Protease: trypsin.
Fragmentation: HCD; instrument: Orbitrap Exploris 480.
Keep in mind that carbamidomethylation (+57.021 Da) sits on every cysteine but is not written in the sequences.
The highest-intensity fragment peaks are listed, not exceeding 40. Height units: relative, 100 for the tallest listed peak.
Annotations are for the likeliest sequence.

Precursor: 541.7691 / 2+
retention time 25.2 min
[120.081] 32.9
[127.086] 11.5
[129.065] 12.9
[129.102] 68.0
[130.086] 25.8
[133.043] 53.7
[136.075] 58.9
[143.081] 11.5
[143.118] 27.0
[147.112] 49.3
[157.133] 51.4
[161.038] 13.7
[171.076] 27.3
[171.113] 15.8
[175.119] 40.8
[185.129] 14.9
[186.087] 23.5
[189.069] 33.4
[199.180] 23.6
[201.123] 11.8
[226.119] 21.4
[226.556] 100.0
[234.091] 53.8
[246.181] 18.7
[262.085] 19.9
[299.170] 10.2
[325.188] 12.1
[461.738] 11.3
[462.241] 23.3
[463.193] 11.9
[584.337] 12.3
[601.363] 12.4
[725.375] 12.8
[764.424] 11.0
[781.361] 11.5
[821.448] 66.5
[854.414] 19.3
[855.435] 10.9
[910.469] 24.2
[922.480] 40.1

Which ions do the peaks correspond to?
- 147.112: y1 +K
- 246.181: y2 +V
- 601.363: y5 +QNI
- 764.424: y6 +Y
- 821.448: y7 +G
- 262.085: b2 +CT
- 129.102: y1-H2O
- 130.086: y1-NH3
- 584.337: y5-NH3
- 133.043: a1
- 234.091: a2
- 463.193: int(GYQN)
- 136.075: immonium Y

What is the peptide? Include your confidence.
1) CTGYQNIVK: firm, 99%